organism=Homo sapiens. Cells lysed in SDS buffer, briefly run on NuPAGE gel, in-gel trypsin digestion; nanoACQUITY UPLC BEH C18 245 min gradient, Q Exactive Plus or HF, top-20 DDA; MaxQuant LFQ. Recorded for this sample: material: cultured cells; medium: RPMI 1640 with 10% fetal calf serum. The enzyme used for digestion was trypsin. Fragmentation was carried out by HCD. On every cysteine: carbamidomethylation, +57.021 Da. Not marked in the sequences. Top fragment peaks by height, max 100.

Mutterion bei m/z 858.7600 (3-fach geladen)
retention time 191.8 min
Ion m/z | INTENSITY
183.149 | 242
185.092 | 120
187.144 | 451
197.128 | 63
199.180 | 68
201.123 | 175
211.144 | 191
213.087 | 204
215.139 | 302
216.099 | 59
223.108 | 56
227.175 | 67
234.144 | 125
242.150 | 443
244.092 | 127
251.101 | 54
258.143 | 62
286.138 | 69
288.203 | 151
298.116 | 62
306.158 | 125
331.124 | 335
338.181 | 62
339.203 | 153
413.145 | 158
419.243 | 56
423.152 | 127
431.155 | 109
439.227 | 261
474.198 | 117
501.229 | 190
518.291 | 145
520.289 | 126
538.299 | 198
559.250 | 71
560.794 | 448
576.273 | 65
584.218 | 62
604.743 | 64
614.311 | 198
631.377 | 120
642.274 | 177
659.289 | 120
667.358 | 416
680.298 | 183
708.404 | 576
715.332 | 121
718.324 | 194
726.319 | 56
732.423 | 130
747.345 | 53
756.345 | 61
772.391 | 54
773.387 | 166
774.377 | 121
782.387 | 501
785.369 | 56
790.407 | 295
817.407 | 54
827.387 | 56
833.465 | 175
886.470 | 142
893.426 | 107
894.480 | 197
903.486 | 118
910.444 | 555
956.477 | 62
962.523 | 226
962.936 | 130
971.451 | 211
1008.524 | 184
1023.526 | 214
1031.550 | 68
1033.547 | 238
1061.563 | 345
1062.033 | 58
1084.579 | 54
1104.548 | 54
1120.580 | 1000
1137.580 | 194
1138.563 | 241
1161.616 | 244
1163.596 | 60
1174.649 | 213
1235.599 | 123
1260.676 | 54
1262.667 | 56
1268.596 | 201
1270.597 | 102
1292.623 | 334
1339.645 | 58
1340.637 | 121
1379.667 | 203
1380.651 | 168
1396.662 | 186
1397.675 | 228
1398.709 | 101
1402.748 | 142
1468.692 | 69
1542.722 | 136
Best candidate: TILQGNYIQYSGDPLQDFTLMR with an M+1 precursor - 90%
Matched intensity: 37%; Bond coverage: 15 of 21; Source protein: CCAAT/enhancer-binding protein zeta (CEBPZ, Q03701); Protein positions: 733-754; Precursor neutral mass: 2573.258 Da (M+1 peak)
Identified fragments: a2 at 187.144, b2-H2O at 197.128, b2 at 215.139, y2 at 306.158, internal-PLQ at 339.203, y3 at 419.243, internal-YSGD at 423.152, y4 at 520.289, y9²⁺ at 560.794, y5 at 667.358, b7-H2O at 772.391, b7-NH3 at 773.387, y6 at 782.387, b7 at 790.407, y14-NH3²⁺ at 827.387, b8-NH3 at 886.470, y7-NH3 at 893.426, b8 at 903.486, y7 at 910.444, y8 at 1023.526, b9 at 1031.550, y9 at 1120.580, y10 at 1235.599, y11 at 1292.623, y12 at 1379.667, y13 at 1542.722